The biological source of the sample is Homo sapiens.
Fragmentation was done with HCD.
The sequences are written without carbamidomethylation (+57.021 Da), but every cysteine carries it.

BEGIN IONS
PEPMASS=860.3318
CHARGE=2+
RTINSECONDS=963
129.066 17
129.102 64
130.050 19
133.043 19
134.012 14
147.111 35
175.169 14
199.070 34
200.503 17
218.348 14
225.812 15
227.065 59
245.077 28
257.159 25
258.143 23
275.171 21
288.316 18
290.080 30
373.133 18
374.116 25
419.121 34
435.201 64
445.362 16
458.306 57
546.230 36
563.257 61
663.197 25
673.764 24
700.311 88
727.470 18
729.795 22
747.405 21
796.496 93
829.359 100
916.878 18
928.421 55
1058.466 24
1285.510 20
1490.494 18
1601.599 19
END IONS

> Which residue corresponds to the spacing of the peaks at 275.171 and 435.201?
A gap of 160.030 fits cysteine (C) with carbamidomethylation, residue mass 160.031.

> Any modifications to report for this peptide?
No, there is none to report.

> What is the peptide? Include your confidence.
1. EDECEEVEHQCQK, almost certain, 99%

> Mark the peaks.
y1 (147.11); y2 (275.17); y3 (435.20); y4 (563.26); y5 (700.31); y6 (829.36); y7 (928.42); y10^2 (673.76); b2 (245.08); b3 (374.12); b5 (663.20); y1-18 (129.10); y2-18 (257.16); y2-17 (258.14); y4-17 (546.23); y11-17^2 (729.80); b2-18 (227.07); internal-EC (290.08); internal-ECE (419.12); imm. C(cam) (133.04)

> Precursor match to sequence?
-1.3 ppm, based on a calculated m/z of 860.3329.